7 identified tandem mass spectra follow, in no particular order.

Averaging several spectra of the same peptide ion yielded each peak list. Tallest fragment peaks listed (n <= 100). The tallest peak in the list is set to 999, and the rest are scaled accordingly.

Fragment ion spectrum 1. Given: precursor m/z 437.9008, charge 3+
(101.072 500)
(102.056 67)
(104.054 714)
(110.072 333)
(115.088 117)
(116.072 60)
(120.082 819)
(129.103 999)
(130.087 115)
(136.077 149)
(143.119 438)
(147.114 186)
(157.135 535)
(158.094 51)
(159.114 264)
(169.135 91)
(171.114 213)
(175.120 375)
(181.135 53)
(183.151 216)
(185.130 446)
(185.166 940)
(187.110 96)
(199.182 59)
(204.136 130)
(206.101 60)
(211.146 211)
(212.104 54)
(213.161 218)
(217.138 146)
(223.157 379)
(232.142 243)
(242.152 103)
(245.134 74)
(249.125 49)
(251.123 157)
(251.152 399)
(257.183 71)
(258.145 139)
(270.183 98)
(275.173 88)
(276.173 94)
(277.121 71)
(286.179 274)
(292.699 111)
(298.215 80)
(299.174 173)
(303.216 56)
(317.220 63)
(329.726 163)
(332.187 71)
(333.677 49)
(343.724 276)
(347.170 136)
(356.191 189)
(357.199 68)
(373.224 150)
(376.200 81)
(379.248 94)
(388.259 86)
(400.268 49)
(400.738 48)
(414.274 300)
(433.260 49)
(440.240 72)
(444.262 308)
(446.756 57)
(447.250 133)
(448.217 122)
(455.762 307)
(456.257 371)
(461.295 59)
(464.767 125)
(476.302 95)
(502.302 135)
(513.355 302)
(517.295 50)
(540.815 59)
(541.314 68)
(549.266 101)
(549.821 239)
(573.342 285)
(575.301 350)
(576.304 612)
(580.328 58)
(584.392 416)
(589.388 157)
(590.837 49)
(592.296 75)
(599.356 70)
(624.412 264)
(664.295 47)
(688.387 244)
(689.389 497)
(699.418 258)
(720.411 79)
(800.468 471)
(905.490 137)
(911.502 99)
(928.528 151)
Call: MFKNAFANLQK, 0.99
PTMs: none
Molecular formula: C60H94N16O15S
Explained intensity: 23%
Fragment matches:
Q immonium	101.072
M immonium	104.054
F immonium	120.082
y(1)-H2O	129.103
y(1)-NH3	130.087
y(1)	147.114
a(2)	251.123
y(2)-NH3	258.145
y(2)	275.173
y(3)	388.259
y(4)	502.302
y(9) 2+	517.295
y(5)	573.342
y(10) 2+	590.837
b(5)	592.296
y(6)	720.411
y(8)	905.490

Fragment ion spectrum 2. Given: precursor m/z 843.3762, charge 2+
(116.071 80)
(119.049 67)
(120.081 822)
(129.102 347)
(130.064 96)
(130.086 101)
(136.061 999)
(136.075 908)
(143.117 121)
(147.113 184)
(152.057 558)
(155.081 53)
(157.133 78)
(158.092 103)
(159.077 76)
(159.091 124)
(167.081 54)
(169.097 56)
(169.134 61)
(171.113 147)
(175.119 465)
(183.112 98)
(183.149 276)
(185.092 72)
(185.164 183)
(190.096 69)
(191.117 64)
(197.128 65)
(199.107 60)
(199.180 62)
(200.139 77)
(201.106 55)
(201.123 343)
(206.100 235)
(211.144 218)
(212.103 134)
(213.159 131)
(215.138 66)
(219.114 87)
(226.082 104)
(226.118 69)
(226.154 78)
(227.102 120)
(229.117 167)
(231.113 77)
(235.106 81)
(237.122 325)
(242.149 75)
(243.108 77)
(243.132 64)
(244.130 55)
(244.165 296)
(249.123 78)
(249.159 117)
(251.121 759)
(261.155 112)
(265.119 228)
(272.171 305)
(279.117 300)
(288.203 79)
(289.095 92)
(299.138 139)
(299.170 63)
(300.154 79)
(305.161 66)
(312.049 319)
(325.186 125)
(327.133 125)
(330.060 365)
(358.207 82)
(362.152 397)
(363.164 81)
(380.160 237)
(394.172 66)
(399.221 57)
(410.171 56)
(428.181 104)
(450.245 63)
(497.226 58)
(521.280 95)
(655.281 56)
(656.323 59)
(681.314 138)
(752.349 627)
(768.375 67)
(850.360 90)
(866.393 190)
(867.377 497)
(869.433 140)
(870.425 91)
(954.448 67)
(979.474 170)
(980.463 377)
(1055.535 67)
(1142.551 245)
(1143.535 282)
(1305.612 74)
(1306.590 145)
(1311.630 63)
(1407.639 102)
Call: MFTYYLN[Deamidated]AC[Carbamidomethyl]AGAFR, 0.99
PTMs: deamidation on N7 and carbamidomethylation on C9
Molecular formula: C77H108N18O21S2
Explained intensity: 39%
Fragment matches:
F immonium	120.081
Y immonium	136.075
y(1)-NH3	158.092
y(1)	175.119
a(2)	251.121
b(2)	279.117
internal C[Carbamidomethyl]AG	289.095
internal LN[Deamidated]A	300.154
y(2)-NH3	305.161
b(3)-H2O	362.152
b(3)	380.160
internal TYY-H2O	410.171
internal TYY	428.181
y(4)	450.245
y(5)	521.280
y(6)	681.314
y(7)	752.349
y(8)-NH3	850.360
y(8)	867.377
y(9)	980.463
y(10)	1143.535
y(11)	1306.590
y(12)	1407.639

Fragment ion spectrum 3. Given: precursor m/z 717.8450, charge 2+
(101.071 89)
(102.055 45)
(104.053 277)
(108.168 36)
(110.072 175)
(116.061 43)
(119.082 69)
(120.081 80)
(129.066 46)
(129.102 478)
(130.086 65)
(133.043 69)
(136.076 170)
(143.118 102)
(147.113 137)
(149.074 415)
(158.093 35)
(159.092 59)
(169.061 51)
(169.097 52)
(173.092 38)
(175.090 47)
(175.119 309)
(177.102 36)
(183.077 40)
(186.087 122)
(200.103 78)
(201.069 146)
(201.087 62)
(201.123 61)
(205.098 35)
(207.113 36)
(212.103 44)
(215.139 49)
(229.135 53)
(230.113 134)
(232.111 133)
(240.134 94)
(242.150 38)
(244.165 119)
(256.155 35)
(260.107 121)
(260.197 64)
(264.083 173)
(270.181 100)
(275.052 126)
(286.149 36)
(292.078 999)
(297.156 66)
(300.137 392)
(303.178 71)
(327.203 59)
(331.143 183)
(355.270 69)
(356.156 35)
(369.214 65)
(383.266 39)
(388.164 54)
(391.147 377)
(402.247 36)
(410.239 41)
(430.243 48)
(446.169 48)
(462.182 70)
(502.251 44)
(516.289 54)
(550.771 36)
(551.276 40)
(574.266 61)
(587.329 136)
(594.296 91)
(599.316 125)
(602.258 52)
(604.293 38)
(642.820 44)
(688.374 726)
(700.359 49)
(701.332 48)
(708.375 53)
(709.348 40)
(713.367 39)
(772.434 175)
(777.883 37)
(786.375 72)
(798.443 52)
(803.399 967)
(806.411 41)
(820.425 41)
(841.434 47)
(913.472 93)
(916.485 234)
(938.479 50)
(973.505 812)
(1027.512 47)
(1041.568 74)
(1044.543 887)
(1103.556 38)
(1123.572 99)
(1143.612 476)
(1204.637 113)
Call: MC[Carbamidomethyl]VAGLN[Deamidated]TANVQR, 0.99
PTMs: carbamidomethylation on C2 and deamidation on N7
Molecular formula: C57H99N19O20S2
Explained intensity: 57%
Fragment matches:
Q immonium	101.071
M immonium	104.053
internal AG	129.066
C(cam) immonium	133.043
y(1)-NH3	158.093
internal TA	173.092
y(1)	175.119
internal AN	186.087
internal C[Carbamidomethyl]V-CO	232.111
internal AGL	242.150
internal C[Carbamidomethyl]V	260.107
a(2)	264.083
y(2)-NH3	286.149
b(2)	292.078
y(2)	303.178
internal C[Carbamidomethyl]VA	331.143
internal C[Carbamidomethyl]VAG	388.164
b(3)	391.147
y(3)	402.247
b(4)	462.182
y(4)	516.289
y(5)	587.329
y(6)	688.374
y(7)-NH3	786.375
y(7)	803.399
y(8)	916.485
y(9)	973.505
y(10)-NH3	1027.512
y(10)	1044.543
y(11)	1143.612

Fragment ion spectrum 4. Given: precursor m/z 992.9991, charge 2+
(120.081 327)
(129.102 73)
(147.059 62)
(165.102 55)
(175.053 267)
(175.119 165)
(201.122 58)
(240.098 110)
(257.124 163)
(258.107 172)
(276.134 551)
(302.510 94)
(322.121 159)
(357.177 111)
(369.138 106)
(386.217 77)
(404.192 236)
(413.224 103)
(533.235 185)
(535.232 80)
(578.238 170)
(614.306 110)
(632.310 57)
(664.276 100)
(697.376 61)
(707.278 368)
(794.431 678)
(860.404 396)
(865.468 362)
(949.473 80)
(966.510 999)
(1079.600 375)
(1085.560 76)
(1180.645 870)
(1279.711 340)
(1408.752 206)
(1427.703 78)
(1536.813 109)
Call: [Acetyl]-MFQQEVTITAPNGLHTR, 0.99
PTMs: acetylation on the N-terminus
Molecular formula: C86H137N25O27S
Explained intensity: 72%
Fragment matches:
F immonium	120.081
y(1)	175.119
internal VT	201.122
internal QE-H2O	240.098
internal QQ	257.124
internal QE	258.107
internal FQ	276.134
internal QEV	357.177
internal FQQ	404.192
y(3)	413.224
internal FQQE	533.235
y(6)	697.376
y(7)	794.431
y(8)	865.468
y(9)	966.510
y(10)	1079.600
y(11)	1180.645
y(12)	1279.711
y(13)	1408.752
y(14)	1536.813

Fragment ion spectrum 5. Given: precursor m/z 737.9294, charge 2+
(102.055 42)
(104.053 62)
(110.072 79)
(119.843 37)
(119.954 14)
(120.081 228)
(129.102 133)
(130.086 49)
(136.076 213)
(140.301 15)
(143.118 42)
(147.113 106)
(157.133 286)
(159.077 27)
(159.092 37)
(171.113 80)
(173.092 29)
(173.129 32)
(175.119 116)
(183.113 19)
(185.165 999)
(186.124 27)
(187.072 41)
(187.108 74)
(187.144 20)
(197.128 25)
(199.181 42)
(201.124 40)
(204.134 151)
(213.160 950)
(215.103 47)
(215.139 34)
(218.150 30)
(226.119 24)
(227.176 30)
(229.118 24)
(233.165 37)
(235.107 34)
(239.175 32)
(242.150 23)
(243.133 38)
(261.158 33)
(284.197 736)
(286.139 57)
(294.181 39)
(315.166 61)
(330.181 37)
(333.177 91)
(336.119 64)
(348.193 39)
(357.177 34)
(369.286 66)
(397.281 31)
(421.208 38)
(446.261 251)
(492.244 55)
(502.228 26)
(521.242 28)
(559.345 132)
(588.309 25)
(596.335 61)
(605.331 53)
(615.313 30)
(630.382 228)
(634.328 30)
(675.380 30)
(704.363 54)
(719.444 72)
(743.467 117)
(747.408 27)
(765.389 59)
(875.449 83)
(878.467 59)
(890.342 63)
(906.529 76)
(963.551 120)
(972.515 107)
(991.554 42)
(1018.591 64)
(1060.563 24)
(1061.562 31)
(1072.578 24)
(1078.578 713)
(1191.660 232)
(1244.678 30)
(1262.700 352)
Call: LVALN[Deamidated]GYIAILEGK, 0.99
PTMs: deamidation on N5
Molecular formula: C69H115N15O20
Explained intensity: 74%
Fragment matches:
E immonium	102.055
y(1)-H2O	129.102
y(1)-NH3	130.086
Y immonium	136.076
internal VA-CO	143.118
y(1)	147.113
internal EG-CO	159.077
internal VA	171.113
a(2)	185.165
y(2)-H2O	186.124
internal EG	187.072
y(2)-NH3	187.108
internal IL-CO	199.181
internal LN[Deamidated]-CO	201.124
y(2)	204.134
b(2)	213.160
internal LE-CO	215.139
internal IL	227.176
internal LN[Deamidated]	229.118
internal LE	243.133
b(3)	284.197
internal LN[Deamidated]G	286.139
y(3)-H2O	315.166
y(3)	333.177
internal N[Deamidated]GY	336.119
internal YIA	348.193
internal ALN[Deamidated]G	357.177
a(4)	369.286
b(4)	397.281
y(4)	446.261
y(5)	559.345
y(11) 2+	596.335
y(6)	630.382
y(7)	743.467
y(8)	906.529
y(9)	963.551
y(10)-H2O	1060.563
y(10)-H2O iso1	1061.562
y(10)	1078.578
y(11)	1191.660
y(12)-H2O	1244.678
y(12)	1262.700

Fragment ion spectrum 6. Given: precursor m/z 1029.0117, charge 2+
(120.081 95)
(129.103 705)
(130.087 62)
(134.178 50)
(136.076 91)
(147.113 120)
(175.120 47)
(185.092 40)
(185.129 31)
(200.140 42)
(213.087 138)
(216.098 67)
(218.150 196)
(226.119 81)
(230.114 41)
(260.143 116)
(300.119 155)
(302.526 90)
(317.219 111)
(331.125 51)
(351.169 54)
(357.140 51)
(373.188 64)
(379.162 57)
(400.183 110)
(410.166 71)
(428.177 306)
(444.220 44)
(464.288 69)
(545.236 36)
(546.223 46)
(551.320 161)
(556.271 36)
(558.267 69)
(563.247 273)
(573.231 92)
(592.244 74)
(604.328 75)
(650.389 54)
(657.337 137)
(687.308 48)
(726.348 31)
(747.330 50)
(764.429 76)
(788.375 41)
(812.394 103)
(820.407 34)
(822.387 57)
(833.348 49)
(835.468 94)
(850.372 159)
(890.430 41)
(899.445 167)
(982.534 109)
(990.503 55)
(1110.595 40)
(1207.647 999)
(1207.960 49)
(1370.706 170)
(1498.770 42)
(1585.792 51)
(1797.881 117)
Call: MKPDSGAYPQFANVSFVAK, 0.99
PTMs: none
Molecular formula: C94H141N23O27S
Explained intensity: 79%
Fragment matches:
F immonium	120.081
y(1)-H2O	129.103
y(1)-NH3	130.087
Y immonium	136.076
y(1)	147.113
internal PD-CO	185.092
y(2)-H2O	200.140
internal PD	213.087
internal SGA	216.098
y(2)	218.150
internal PQ	226.119
b(2)	260.143
internal PDS	300.119
y(3)	317.219
internal DSGA	331.125
internal PDSG	357.140
internal PQF	373.188
internal SGAY	379.162
internal PDSGA	428.177
internal PQFA	444.220
y(4)	464.288
y(5)	551.320
internal PQFAN	558.267
y(11) 2+	604.328
y(6)	650.389
internal PQFANV	657.337
b(7)	687.308
y(7)	764.429
a(8)	822.387
b(8)-NH3	833.348
y(8)	835.468
b(8)	850.372
y(17) 2+	899.445
y(9)	982.534
y(10)	1110.595
y(11)	1207.647
y(12)	1370.706
y(14)	1498.770
y(15)	1585.792
y(17)	1797.881

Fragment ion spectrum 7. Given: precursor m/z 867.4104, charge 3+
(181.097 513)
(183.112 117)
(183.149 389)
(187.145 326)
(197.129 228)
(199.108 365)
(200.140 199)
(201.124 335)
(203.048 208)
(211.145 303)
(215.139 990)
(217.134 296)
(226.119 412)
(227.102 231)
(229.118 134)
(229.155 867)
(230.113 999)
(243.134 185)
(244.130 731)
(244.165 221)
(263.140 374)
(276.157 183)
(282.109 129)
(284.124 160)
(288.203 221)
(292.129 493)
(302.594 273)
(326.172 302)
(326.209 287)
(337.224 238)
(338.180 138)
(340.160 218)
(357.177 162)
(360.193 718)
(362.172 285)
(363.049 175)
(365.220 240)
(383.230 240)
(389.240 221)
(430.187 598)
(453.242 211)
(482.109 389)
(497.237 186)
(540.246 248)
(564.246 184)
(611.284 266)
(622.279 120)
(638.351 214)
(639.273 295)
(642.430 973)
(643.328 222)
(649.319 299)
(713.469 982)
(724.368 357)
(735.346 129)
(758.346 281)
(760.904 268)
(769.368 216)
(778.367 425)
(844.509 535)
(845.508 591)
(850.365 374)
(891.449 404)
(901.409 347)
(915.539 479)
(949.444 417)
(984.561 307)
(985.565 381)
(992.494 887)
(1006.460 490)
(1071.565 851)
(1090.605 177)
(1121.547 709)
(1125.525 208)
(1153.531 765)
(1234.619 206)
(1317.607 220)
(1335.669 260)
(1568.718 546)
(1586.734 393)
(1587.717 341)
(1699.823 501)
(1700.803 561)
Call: LSHYFSDVGFYQAAIPTYYGGIM, 0.99
PTMs: none
Molecular formula: C124H170N26O34S
Explained intensity: 21%
Fragment matches:
b(2)-H2O	183.112
b(2)	201.124
y(2)	263.140
b(3)	338.180
y(5)	540.246
b(6)	735.346
b(13) 2+	758.346
b(7)	850.365
y(8)	901.409
b(8)	949.444
b(9)	1006.460
a(10)	1125.525
b(10)	1153.531
b(14)-H2O	1568.718
b(14)	1586.734
b(14) iso1	1587.717
b(15)	1699.823
b(15) iso1	1700.803

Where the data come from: Sample source (organism): Escherichia coli. Frag. method: HCD.